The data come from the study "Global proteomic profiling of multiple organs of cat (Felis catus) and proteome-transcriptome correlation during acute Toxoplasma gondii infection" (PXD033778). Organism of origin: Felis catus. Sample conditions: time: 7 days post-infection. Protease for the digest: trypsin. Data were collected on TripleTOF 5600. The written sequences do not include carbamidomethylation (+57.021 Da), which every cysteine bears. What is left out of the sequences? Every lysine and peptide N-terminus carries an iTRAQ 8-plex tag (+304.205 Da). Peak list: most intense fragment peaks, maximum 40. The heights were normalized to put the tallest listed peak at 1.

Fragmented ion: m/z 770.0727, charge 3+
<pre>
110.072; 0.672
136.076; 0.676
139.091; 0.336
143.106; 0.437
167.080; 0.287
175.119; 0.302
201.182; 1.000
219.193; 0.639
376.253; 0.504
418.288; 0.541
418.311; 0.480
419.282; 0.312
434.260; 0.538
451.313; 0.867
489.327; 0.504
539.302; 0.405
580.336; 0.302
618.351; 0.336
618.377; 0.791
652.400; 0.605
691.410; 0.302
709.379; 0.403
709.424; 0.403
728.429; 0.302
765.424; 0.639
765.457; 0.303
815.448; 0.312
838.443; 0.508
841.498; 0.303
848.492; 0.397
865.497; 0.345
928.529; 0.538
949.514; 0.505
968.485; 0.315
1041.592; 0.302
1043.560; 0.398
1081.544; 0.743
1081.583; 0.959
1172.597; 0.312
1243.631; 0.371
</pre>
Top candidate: AYLYLDEAHSIGALGPTGR, probability 0.99
Theoretical neutral mass: 2307.2166 Da; Intensity explained: 28%; Bonds covered: 10 of 18; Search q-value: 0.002; From protein: Aminotransferase class I/classII large domain-containing protein (SPTLC2, A0ABI7ZT58); Protein positions: 341-359; Protein's organism: Felis catus; Observed mass: 2307.196 Da; Residues whose order the peaks leave open: H9-S10, I11-G18
Peak identities: 136.076 immonium Y, 110.072 immonium H, 652.400 b_3, 928.529 b_5, 376.253 b_1, 539.302 b_2, 1043.560 b_6, 1243.631 b_8, 1172.597 b_7, 815.448 b_4, 841.498 y_9, 175.119 y_1